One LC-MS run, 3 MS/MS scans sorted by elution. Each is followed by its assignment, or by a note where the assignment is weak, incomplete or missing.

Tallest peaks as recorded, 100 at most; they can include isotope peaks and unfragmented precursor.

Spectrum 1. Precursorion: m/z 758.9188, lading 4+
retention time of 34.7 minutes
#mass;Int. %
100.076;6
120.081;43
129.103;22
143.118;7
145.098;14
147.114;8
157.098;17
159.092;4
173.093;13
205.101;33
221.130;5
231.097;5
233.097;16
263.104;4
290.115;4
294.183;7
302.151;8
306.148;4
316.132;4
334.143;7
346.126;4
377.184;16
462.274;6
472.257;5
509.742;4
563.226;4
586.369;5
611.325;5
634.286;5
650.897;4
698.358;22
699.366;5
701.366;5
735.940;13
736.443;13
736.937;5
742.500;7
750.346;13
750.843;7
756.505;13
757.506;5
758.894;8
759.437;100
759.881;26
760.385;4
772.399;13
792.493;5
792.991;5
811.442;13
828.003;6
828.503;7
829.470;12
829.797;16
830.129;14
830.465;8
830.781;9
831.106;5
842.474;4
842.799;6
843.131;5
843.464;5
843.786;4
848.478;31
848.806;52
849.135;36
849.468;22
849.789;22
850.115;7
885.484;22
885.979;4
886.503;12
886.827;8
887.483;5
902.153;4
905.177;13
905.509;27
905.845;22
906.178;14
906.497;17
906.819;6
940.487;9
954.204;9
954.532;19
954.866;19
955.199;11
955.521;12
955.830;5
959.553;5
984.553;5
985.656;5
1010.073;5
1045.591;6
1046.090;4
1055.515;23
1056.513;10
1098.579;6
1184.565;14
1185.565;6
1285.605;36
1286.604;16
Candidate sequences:
1. ATFGIGPGDKATFDALGIEWTKPVGTIK[+14.0157]K	0.65
2. ATFGIGPGDKATFDALGIEWTK[+14.0157]PVGTIKK	0.15
Positional isomers that this scan does not fully resolve.
Labelled peaks for the leading candidate: immonium F 120.081 | y1-H2O 129.103 | a2 145.098 | y1 147.114 | immonium W 159.092 | b2 173.093 | b3-H2O 302.151 | int(TFG) 306.148 | int(FDA) 334.143 | b4 377.184 | b5-H2O 472.257 | y10^2 586.369 | y11^2 650.897 | b8 701.366 | y13^2 735.940 | y13^2 iso1 736.443 | y7 756.505 | y7 iso1 757.506 | y14^2 792.493 | y14^2 iso1 792.991 | y15^2 828.003 | y15^2 iso1 828.503 | y23^3 829.470 | y24^3 848.478 | y24^3 iso1 848.806 | y24^3 iso2 849.135 | y24^3 iso3 849.468 | y26^3 905.177 | y26^3 iso1 905.509 | y26^3 iso2 905.845 | y26^3 iso3 906.178 | y27^3 954.204 | y27^3 iso1 954.532 | y27^3 iso2 954.866 | y27^3 iso3 955.199 | y9 985.656 | b12-H2O 1098.579

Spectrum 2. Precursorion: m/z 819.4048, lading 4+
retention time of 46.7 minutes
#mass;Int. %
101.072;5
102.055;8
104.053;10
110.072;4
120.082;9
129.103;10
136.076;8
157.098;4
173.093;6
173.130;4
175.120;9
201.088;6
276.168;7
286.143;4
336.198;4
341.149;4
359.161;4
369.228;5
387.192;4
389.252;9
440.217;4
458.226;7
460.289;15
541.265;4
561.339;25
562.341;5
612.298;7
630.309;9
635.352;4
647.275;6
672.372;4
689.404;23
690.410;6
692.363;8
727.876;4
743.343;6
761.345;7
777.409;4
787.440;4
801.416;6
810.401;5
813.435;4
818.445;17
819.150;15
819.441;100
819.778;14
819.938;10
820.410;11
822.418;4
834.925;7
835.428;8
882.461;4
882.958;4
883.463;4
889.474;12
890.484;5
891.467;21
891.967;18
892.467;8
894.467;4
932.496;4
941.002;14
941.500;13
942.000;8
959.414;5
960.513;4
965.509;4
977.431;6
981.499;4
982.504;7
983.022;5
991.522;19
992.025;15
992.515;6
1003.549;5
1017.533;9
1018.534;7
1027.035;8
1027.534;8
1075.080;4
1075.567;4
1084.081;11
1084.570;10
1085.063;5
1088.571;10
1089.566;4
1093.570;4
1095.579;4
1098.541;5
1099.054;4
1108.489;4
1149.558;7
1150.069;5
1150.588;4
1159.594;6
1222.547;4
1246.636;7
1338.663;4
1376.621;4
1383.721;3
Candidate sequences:
1. VGETATAMSQ[+0.9840]MNATVLDVAHSAAGAAEQTALTR	0.60
2. VGETATAMSQMNATVLDVAHSAAGAAEQTALTR with an M+1 precursor	0.20
3. VGETATAMSQMN[+0.9840]ATVLDVAHSAAGAAEQTALTR	0.05
The extra dalton could be deamidation or an isotope peak.
Labelled peaks for the leading candidate: immonium Q 101.072 | immonium E 102.055 | immonium M 104.053 | immonium H 110.072 | a2 129.103 | b2 157.098 | int(TA) 173.093 | y1 175.120 | int(AE) 201.088 | y2 276.168 | b3 286.143 | y6-H2O^2 336.198 | b4 387.192 | y3 389.252 | b5-H2O 440.217 | b5 458.226 | y4 460.289 | b6-H2O 541.265 | y5 561.339 | y5 iso1 562.341 | b7-H2O 612.298 | b7 630.309 | y6-NH3 672.372 | y6 689.404 | y6 iso1 690.410 | y14^2 692.363 | y15^2 727.876 | b8-H2O 743.343 | b8 761.345 | y16^2 777.409 | y7-NH3 801.416 | y17^2 834.925 | y17^2 iso1 835.428 | y18-H2O^2 882.461 | y18-H2O^2 iso1 882.958 | y18-H2O^2 iso2 883.463 | y8 889.474 | y8 iso1 890.484 | y18^2 891.467 | y18^2 iso1 891.967 | y18^2 iso2 892.467 | y19-NH3^2 932.496 | y19^2 941.002 | y19^2 iso1 941.500 | y19^2 iso2 942.000 | b10-H2O 959.414 | y9 960.513 | b10 977.431 | y20-H2O^2 982.504 | y20-NH3^2 983.022 | y20^2 991.522 | y20^2 iso1 992.025 | y10 1017.533 | y10 iso1 1018.534 | y21^2 1027.035 | y21^2 iso1 1027.534 | y22-NH3^2 1075.567 | y22^2 1084.081 | y11 1088.571 | y11 iso1 1089.566 | b11 1108.489 | y12 1159.594 | y13 1246.636 | y14 1383.721

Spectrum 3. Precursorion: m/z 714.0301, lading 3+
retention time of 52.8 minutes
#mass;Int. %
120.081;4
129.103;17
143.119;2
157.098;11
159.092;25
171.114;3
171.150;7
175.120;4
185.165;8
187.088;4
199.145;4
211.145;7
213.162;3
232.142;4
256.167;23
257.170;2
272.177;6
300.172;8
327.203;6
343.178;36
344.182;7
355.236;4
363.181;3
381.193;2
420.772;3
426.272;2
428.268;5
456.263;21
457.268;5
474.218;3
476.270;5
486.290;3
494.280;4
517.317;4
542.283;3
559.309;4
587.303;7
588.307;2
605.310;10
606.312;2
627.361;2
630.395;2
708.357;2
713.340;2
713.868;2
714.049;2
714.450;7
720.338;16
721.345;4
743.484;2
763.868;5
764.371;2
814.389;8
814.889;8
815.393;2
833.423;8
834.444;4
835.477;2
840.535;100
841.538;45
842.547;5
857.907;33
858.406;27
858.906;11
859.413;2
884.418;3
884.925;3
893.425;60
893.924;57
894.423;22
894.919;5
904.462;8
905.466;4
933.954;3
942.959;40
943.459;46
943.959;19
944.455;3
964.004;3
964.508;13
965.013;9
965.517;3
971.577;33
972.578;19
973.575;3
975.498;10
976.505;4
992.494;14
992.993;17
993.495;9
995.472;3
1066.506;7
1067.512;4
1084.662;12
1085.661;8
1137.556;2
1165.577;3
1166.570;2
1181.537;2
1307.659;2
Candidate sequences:
1. GVVVASTTEEAVAALDEIMGR with a sodium ion in place of a proton (+21.982 Da) (unlocalised)	0.90
Labelled peaks: a2 129.103 | int(VA-CO) 143.119 | b2 157.098 | int(VA) 171.114 | int(VV-CO) 171.150 | y1 175.120 | int(VV) 199.145 | y2 232.142 | b3 256.167 | b3 iso1 257.170 | b4 355.236 | y3 363.181 | b5 426.272 | y4 476.270 | y5-H2O 587.303 | y5-H2O iso1 588.307 | y5 605.310 | y5 iso1 606.312 | parent-NH3^3 708.357 | y6 720.338 | y6 iso1 721.345 | y14^2 763.868 | y14^2 iso1 764.371 | y15^2 814.389 | y15^2 iso1 814.889 | y15^2 iso2 815.393 | y7 833.423 | y16^2 857.907 | y16^2 iso1 858.406 | y16^2 iso2 858.906 | y16^2 iso3 859.413 | y17-H2O^2 884.418 | y17-H2O^2 iso1 884.925 | y17^2 893.425 | y17^2 iso1 893.924 | y17^2 iso2 894.423 | y17^2 iso3 894.919 | y8 904.462 | y8 iso1 905.466 | y18-H2O^2 933.954 | y18^2 942.959 | y18^2 iso1 943.459 | y18^2 iso2 943.959 | y18^2 iso3 944.455 | y9 975.498 | y9 iso1 976.505 | y19^2 992.494 | y19^2 iso1 992.993 | y19^2 iso2 993.495 | b10 995.472 | b11 1066.506 | b11 iso1 1067.512 | b12 1165.577 | b12 iso1 1166.570 | b14 1307.659

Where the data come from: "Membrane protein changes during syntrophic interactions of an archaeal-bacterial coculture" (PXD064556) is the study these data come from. Species listed for the study: Nitratidesulfovibrio vulgaris str. Hildenborough and Methanococcus maripaludis S2. Experimental condition: material: whole cells; medium: CCMA medium, anaerobic, 37 °C; time: stationary phase. Proteins were cut into peptides with trypsin. Data were collected with HCD fragmentation on Orbitrap Exploris 480.